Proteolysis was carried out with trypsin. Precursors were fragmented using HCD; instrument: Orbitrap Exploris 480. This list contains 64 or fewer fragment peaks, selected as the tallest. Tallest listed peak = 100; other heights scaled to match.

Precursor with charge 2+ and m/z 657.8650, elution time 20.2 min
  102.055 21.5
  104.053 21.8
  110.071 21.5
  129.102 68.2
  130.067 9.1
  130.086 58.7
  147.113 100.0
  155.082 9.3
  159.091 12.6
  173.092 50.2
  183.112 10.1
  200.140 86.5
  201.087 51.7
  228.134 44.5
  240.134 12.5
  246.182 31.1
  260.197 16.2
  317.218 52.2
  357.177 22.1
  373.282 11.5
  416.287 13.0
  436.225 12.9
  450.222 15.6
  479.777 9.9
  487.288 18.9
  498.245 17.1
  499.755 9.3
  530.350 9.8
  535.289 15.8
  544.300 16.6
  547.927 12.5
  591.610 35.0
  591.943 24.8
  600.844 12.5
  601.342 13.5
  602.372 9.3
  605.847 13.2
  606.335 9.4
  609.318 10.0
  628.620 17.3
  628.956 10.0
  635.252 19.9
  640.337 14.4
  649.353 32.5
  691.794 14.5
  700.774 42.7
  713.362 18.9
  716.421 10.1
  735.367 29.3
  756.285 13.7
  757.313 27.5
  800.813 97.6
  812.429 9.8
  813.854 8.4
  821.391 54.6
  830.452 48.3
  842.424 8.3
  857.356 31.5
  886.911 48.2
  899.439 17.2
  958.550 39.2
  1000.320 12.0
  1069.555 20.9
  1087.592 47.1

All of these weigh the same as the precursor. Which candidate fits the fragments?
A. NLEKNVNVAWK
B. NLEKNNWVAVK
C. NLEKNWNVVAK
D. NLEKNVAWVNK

B

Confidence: 0.99
Peaks accounted for: y1 147.11, y2 246.18, y3 317.22, y4 416.29, y5 602.37, y7 830.45, y8 958.55, y8++ 479.78, y9 1087.59, y9++ 544.30, y10++ 600.84, b2 228.13, b3 357.18, b6 713.36, b7 899.44, b7++ 450.22, b8++ 499.76, b9 1069.56, y1-H2O 129.10, y1-NH3 130.09, y9-H2O++ 535.29, a2 200.14, prec-NH3++ 649.35, imm(E) 102.06, imm(W) 159.09, y10++ isotope 601.34